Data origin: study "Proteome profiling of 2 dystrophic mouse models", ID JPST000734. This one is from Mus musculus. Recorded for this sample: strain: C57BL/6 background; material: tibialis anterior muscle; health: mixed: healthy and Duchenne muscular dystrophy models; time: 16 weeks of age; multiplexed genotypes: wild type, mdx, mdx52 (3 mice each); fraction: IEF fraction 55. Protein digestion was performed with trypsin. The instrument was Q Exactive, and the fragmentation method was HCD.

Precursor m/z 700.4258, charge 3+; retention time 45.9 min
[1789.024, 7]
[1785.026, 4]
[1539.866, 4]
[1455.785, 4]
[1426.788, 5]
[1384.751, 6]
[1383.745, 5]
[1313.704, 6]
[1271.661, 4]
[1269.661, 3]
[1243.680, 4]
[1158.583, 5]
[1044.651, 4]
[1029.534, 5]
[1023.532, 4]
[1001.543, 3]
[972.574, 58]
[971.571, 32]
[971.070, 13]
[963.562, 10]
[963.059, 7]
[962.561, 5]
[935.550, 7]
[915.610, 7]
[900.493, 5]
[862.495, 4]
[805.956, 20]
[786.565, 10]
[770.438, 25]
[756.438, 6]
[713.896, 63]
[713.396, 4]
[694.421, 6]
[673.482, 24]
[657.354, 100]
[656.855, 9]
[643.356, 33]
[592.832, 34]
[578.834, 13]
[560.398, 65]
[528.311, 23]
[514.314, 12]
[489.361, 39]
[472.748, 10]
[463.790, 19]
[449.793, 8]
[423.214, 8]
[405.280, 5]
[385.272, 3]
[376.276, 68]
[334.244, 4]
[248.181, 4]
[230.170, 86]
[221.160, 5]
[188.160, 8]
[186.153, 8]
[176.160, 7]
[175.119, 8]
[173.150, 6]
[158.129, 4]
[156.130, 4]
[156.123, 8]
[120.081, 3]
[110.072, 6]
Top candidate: no confident match